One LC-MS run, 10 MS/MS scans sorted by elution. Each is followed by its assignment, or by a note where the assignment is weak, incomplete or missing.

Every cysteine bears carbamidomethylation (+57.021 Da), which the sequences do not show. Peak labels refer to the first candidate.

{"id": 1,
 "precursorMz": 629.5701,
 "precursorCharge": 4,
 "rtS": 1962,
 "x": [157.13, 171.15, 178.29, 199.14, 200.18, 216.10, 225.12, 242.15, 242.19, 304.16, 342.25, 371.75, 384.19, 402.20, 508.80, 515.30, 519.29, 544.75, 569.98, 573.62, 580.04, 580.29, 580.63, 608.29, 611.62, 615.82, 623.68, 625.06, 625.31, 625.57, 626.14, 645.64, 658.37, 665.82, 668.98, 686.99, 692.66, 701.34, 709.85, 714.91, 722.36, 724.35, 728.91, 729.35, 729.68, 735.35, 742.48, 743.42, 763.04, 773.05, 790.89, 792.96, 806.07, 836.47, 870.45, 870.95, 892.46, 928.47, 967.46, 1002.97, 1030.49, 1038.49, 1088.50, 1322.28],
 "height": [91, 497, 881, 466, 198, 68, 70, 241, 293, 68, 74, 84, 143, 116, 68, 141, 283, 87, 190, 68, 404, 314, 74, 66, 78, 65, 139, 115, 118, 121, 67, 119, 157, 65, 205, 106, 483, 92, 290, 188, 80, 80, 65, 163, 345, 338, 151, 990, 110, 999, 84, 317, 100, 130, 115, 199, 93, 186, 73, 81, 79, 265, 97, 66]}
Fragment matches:
y_21^3	773.05
a_2	171.15
y_19^3	692.66
b_2	199.14
y_21^4	580.04
y_20^3	735.35
y_21^4 M+1	580.29
y_4	519.29
y_19^2	1038.49
y_18^3	668.98
y_9	928.47
parent-NH3^4 M+1	625.57
parent-NH3^4	625.31
parent-H2O^4	625.06
y_22^3	806.07
y_10	1088.50
y_10^2	544.75
y_14^2	790.89
y_18^2	1002.97
y_13^2	722.36
y_16^3	611.62
y_17^2	967.46
int(GGT)	216.10
y_12^2	665.82
Candidates, best first:
1) VVLQAATDHHLEICGGGTHPFQK (prob. 99%)
PTMs: only the fixed ones
Elemental formula: C110H171N33O33S
Precursor error: +3.0 ppm
Bond coverage: 13 of 22
Species: Escherichia coli

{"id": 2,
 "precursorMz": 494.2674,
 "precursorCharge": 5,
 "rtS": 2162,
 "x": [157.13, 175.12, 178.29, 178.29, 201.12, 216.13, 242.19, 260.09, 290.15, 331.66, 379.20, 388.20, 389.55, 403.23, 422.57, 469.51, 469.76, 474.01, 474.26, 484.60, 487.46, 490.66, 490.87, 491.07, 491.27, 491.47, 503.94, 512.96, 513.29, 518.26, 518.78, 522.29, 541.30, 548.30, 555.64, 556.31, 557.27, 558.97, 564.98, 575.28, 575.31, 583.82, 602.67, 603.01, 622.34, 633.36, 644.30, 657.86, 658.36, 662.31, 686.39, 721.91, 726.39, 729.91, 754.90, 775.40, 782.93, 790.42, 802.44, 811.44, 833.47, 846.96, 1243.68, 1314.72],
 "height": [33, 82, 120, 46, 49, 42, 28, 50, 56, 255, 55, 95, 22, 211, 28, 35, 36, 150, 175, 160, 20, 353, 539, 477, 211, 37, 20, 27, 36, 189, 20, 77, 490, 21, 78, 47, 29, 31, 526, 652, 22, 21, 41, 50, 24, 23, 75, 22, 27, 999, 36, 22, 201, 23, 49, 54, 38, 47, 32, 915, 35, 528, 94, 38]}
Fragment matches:
y_6	662.31
b_16^2	811.44
y_5	575.28
parent-NH3^5	490.87
b_17^2	846.96
b_17^3	564.98
b_16^3	541.30
parent-NH3^5 M+1	491.07
parent-H2O^5	490.66
y_6^2	331.66
parent-NH3^5 M+2	491.27
y_3	403.23
b_14^2	726.39
y_4	518.26
b_14^3	484.60
y_7^2	388.20
y_1	175.12
b_15^3	522.29
y_6-H2O	644.30
y_2	290.15
b_3	379.20
y_7	775.40
b_18^3 M+1	603.01
int(SGD)	260.09
int(IS)	201.12
int(SK)	216.13
b_18^3	602.67
b_15^2	782.93
parent-NH3^5 M+3	491.47
b_16-H2O^2	802.44
y_5-H2O	557.27
b_12^3	422.57
b_6-H2O	658.36
b_12^2	633.36
b_11^3	389.55
b_11-NH3^2	575.31
b_10^2	548.30
b_11^2	583.82
Candidates, best first:
1) YSKPISGKPHAVADLGALSGDLDR (prob. 99%)
PTMs: none
Elemental formula: C108H175N31O35
Precursor error: +5.6 ppm
Bond coverage: 14 of 23

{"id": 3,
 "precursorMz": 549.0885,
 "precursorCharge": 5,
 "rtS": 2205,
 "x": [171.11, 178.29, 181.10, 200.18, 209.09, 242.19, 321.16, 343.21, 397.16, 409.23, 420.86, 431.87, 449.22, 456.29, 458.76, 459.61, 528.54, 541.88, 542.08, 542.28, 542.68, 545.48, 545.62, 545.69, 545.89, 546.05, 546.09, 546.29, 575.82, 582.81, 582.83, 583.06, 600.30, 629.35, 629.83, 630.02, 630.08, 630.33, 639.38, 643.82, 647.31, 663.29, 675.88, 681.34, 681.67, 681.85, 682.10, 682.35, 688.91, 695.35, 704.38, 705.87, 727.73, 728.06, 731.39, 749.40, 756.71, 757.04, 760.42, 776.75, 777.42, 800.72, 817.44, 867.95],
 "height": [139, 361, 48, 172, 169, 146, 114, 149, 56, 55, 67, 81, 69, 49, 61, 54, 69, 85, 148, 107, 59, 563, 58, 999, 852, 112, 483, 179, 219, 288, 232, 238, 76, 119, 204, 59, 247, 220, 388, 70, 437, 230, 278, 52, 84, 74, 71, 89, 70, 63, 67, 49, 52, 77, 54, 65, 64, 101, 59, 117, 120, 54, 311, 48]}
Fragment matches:
parent-NH3^5	545.69
parent-NH3^5 M+1	545.89
parent-H2O^5	545.48
parent-NH3^5 M+2	546.09
y_12^2	675.88
y_10^2	575.82
parent-NH3^5 M+3	546.29
b_2-NH3	209.09
y_3	343.21
y_17^3	629.35
y_21^3	776.75
y_6-NH3	682.35
y_20^3 M+1	728.06
int(PRPTQD)	695.35
b_4-NH3	397.16
y_20^3	727.73
y_4	456.29
Candidates, best first:
1) QPGMFASHPTHSISLPRPTQDIPAR (prob. 90%)
PTMs: none
Elemental formula: C120H189N37O35S
Precursor error: +7.1 ppm
Bond coverage: 7 of 24
Species: Escherichia coli

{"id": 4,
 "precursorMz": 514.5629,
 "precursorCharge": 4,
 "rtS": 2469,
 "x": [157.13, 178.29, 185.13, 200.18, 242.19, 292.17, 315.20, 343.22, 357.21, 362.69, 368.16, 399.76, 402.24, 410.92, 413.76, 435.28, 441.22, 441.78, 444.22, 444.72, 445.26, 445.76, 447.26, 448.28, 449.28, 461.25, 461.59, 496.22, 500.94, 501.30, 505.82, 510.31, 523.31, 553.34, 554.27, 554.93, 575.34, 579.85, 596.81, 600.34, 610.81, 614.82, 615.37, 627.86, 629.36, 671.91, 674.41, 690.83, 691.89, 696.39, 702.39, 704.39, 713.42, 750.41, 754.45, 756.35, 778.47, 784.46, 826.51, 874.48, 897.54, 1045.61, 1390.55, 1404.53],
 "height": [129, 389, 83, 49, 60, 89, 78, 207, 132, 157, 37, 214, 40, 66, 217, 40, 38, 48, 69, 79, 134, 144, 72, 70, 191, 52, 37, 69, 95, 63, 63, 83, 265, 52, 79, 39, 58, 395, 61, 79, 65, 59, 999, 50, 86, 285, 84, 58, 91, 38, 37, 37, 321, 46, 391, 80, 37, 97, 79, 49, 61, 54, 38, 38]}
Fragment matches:
y_12^2	615.37
y_11^2	579.85
y_8	754.45
b_6	713.42
y_13^2	671.91
y_10^2	523.31
b_7^2	413.76
b_8^2	449.28
b_6^2	357.21
int(LA-CO)	157.13
y_15-NH3^2	784.46
int(YK)	292.17
int(LA)	185.13
parent-NH3^4	510.31
b_7	826.51
b_5	600.34
y_3	315.20
y_13^3	448.28
b_9^2	505.82
y_5	501.30
b_8	897.54
y_10	1045.61
y_9^2	441.78
y_4	402.24
b_6-NH3	696.39
Candidates, best first:
1) KKVDELLALYKPGVVSPAK (prob. 99%)
PTMs: none
Elemental formula: C96H163N23O26
Precursor error: +4.1 ppm
Bond coverage: 10 of 18
Species: Escherichia coli

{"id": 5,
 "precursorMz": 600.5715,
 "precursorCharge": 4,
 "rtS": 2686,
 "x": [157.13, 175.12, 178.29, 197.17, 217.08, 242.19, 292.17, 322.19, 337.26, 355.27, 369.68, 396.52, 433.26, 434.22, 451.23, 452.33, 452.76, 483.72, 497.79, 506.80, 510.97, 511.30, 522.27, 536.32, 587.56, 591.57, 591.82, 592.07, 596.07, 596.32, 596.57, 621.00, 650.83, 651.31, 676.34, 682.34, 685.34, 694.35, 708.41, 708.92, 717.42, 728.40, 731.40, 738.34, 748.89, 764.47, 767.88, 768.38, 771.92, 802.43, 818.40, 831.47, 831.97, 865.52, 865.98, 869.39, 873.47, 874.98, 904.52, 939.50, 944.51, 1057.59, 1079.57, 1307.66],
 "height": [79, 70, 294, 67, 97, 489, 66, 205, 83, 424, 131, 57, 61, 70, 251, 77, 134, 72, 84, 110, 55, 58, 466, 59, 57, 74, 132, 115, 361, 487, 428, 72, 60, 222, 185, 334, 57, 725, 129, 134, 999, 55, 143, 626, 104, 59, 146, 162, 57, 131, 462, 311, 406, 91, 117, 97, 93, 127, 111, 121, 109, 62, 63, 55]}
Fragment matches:
b_13^2	717.42
y_12^2	694.35
y_6	738.34
b_2	242.19
parent-NH3^4	596.32
y_4	522.27
y_14^2	818.40
parent-NH3^4 M+1	596.57
b_3	355.27
b_15^2 M+1	831.97
parent-H2O^4	596.07
y_18^3	682.34
b_15^2	831.47
y_3	451.23
y_5	651.31
y_2	322.19
y_13^2 M+1	768.38
y_13^2	767.88
b_13-H2O^2 M+1	708.92
y_6^2	369.68
b_13-H2O^2	708.41
b_16^2	874.98
b_17^2	939.50
b_16-H2O^2	865.98
b_9^2	506.80
int(SE)	217.08
y_7	869.39
b_8	865.52
b_9-H2O^2	497.79
b_3-H2O	337.26
b_4	452.33
y_8^2	483.72
y_1	175.12
b_8^2	433.26
b_7	764.47
b_14^3 M+1	511.30
y_12-H2O^2	685.34
b_14^3	510.97
Candidates, best first:
1) KLIPPSQTFPRPAPMSEAEFR (prob. 99%)
PTMs: none
Elemental formula: C109H171N29O30S
Precursor error: +4.2 ppm
Bond coverage: 14 of 20
Species: Escherichia coli

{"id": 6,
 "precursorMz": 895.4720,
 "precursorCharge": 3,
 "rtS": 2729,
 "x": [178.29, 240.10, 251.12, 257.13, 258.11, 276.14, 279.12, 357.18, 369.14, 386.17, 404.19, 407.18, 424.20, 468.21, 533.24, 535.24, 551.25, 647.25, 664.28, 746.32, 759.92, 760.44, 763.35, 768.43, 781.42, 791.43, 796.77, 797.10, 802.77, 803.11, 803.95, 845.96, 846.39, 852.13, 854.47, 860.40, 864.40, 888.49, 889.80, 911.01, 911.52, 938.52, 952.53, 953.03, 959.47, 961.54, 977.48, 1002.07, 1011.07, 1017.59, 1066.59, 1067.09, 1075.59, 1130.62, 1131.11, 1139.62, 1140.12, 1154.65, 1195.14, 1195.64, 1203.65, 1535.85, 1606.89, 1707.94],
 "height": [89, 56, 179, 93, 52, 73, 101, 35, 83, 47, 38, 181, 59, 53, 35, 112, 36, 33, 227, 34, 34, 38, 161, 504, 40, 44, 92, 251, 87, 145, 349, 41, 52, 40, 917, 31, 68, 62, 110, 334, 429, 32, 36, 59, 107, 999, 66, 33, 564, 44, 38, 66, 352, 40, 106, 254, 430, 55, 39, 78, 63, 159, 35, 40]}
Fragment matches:
y_18^2	961.54
y_16^2	854.47
y_19^2	1011.07
y_14^2	768.43
y_21^2 M+1	1140.12
y_17^2 M+1	911.52
y_20^2	1075.59
y_15^2	803.95
y_17^2	911.01
y_21^2	1139.62
b_5	664.28
b_3	407.18
a_2	251.12
b_6	763.35
y_14	1535.85
y_22^3 M+1	803.11
b_4	535.24
parent-NH3^3	889.80
b_8-H2O	959.47
y_21-NH3^2	1131.11
b_2	279.12
int(QQ)	257.13
y_22^3	802.77
y_22-NH3^2 M+1	1195.64
int(FQ)	276.14
b_7	864.40
b_8	977.48
y_20-NH3^2	1067.09
y_22^2	1203.65
y_18-NH3^2	953.03
int(QE-H2O)	240.10
y_10	1154.65
int(QE)	258.11
b_7-H2O	846.39
int(QQE)	386.17
y_9	1017.59
y_16-NH3^2	845.96
y_16	1707.94
y_21-H2O^2	1130.62
y_22-NH3^2	1195.14
int(FQQ)	404.19
y_7	760.44
y_20-H2O^2	1066.59
y_18-H2O^2	952.53
y_15	1606.89
int(QEV)	357.18
int(FQQE)	533.24
b_6-NH3	746.32
y_14-NH3^2	759.92
b_5-NH3	647.25
y_19-H2O^2	1002.07
Candidates, best first:
1) MFQQEVTITAPNGLHTRPAAQFVK (prob. 99%)
PTMs: none
Elemental formula: C120H190N34O34S
Precursor error: +1.4 ppm
Bond coverage: 12 of 23
Species: Escherichia coli

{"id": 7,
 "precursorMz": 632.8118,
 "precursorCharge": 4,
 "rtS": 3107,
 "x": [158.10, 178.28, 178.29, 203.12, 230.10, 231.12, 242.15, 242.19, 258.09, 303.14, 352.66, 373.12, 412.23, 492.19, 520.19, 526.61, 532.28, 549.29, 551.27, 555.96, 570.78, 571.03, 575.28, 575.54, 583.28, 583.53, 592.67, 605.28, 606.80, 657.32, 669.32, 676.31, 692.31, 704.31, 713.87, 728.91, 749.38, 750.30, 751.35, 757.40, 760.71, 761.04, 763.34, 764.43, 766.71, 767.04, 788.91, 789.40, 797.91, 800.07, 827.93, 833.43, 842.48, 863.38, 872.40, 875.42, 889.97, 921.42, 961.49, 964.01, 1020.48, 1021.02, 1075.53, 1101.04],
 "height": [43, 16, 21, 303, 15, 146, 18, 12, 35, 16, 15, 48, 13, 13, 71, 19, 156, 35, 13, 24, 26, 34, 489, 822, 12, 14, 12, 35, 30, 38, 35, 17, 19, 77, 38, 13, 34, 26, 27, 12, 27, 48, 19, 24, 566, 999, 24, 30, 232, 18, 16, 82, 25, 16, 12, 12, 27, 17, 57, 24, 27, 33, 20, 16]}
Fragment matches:
y_20^3 M+1	767.04
y_20^4 M+1	575.54
y_20^3	766.71
y_20^4	575.28
a_2	203.12
y_14^2	797.91
y_14^3	532.28
b_2	231.12
y_15^2	833.43
int(PCDFIA)	704.31
int(PCDF)	520.19
y_8	961.49
int(PCD)	373.12
y_11^2	657.32
y_12^2	713.87
y_4	549.29
y_13^2	749.38
y_18^2	1021.02
y_10^2	606.80
y_14-NH3^2	789.40
y_6	751.35
y_16^2	889.97
b_6	750.30
y_14-H2O^2	788.91
y_15^3	555.96
y_9	1075.53
y_19^2	1101.04
b_7	863.38
y_3	412.23
Candidates, best first:
1) MVPCDFIAPAITHNPLSDHHQK (prob. 99%)
PTMs: only the fixed ones
Elemental formula: C111H170N32O32S2
Precursor error: +3.2 ppm
Bond coverage: 15 of 21
Species: Escherichia coli

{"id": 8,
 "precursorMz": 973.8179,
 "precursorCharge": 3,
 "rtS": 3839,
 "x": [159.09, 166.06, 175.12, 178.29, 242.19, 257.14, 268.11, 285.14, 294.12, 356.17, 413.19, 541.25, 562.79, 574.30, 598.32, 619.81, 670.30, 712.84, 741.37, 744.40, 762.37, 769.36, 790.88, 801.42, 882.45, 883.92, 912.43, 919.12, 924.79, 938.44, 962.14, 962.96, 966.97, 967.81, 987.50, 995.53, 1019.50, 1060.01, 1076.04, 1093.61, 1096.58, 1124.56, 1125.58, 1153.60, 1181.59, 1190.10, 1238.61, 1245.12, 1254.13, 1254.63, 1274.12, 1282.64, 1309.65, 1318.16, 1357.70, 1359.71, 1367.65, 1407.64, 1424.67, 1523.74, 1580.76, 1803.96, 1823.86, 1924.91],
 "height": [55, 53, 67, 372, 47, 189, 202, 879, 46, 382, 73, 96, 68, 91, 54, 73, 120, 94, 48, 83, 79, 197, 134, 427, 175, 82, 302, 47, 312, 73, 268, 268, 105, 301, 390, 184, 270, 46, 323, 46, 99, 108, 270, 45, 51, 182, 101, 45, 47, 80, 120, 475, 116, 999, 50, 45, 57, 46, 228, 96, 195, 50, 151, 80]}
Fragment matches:
y_25^2	1318.16
b_2	285.14
y_24^2	1282.64
y_8	801.42
y_9	987.50
b_3	356.17
y_20^2	1076.04
y_26^3	924.79
y_17^2	912.43
parent-H2O^3	967.81
y_19^2	1019.50
y_21^2	1125.58
y_18^2	962.96
y_13	1424.67
b_7	769.36
y_15	1580.76
a_2	257.14
b_9	995.53
y_22^2	1190.10
b_8	882.45
y_17	1823.86
y_15^2	790.88
b_6	670.30
y_24-NH3^2	1274.12
y_25-NH3^2	1309.65
y_10	1124.56
b_18^2	966.97
y_11	1238.61
b_10	1096.58
y_14	1523.74
b_5	541.25
y_13^2	712.84
y_5	574.30
y_7	744.40
y_16^2	883.92
y_18	1924.91
y_23^2 M+1	1254.63
y_14^2	762.37
b_4	413.19
y_11^2	619.81
y_10^2	562.79
y_1	175.12
y_12	1367.65
Imm-W	159.09
y_22-NH3^2	1181.59
a_7	741.37
y_23^2	1254.13
y_13-NH3	1407.64
b_19^2	1060.01
b_11	1153.60
y_23-H2O^2	1245.12
Candidates, best first:
1) FHAGQEVLLTGWGVGENHWGGLAEQAR (prob. 99%)
PTMs: none
Elemental formula: C131H191N39O38
Precursor error: +3.6 ppm
Bond coverage: 22 of 26
Species: Escherichia coli

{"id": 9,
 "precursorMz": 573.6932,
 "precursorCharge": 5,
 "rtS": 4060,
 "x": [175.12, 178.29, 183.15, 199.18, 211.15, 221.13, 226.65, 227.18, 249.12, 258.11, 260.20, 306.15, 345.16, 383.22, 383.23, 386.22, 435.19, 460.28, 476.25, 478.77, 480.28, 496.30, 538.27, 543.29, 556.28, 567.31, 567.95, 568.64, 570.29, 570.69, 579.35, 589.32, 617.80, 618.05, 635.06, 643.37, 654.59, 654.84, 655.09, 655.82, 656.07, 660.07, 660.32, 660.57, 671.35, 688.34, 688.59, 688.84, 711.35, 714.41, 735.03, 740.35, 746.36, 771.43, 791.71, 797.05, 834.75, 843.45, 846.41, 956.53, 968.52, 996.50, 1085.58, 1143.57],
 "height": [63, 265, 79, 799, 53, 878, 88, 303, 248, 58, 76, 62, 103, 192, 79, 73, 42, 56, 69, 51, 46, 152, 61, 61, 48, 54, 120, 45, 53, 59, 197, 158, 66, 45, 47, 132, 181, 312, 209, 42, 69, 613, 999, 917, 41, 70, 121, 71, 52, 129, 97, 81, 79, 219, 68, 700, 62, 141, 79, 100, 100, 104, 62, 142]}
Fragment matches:
a_2	199.18
b_2	227.18
y_3	383.22
y_4	496.30
y_7	843.45
y_5	643.37
y_6	714.41
y_8	956.53
y_1	175.12
int(TFG)	306.15
y_9	1085.58
y_9^2	543.29
int(GEA)	258.11
parent-NH3^5	570.29
y_8^2	478.77
int(TFGE)	435.19
y_11^2	671.35
Candidates, best first:
1) LIGIM(ox)SRTFGEAACQQELEAFLAHR (prob. 90%)
PTMs: oxidation on M5
Elemental formula: C124H198N36O38S2
Precursor error: +6.5 ppm
Bond coverage: 10 of 24
Species: Escherichia coli

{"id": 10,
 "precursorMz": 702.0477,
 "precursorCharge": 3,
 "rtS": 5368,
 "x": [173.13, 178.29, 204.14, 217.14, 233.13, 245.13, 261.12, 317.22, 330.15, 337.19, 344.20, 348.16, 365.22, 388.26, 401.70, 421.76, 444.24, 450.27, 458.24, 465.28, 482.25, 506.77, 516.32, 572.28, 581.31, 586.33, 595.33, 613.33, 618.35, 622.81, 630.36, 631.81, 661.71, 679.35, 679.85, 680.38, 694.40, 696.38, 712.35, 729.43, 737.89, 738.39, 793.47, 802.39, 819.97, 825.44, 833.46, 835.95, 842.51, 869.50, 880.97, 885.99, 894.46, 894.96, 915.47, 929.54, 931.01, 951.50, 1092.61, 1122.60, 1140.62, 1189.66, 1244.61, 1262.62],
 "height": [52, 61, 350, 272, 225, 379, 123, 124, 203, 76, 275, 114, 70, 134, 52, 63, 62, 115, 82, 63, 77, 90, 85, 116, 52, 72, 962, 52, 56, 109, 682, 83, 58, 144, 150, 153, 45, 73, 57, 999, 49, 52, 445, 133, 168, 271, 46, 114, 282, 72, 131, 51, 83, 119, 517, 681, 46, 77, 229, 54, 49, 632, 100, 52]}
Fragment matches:
y_6	729.43
y_10^2	595.33
y_10	1189.66
b_7	915.47
y_7	842.51
b_11-H2O^2 M+1	679.85
b_11-H2O^2	679.35
b_4	572.28
b_10-H2O^2	622.81
b_10-H2O	1244.61
b_10^2	631.81
b_7^2	458.24
parent-NH3^3	696.38
y_10-H2O^2	586.33
y_6^2	365.22
y_7^2	421.76
b_10	1262.62
Candidates, best first:
1) KEWQELTM(ox)SLLPRDITK (prob. 45%)

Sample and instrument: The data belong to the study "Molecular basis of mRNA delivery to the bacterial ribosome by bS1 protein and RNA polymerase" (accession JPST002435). Biological source: Escherichia coli. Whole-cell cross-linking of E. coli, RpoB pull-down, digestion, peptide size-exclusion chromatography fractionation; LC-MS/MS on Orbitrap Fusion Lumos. Sample conditions: fraction: peptide SEC fraction 8. Cleaved with trypsin. Instrument: Orbitrap Fusion Lumos; fragmentation: HCD.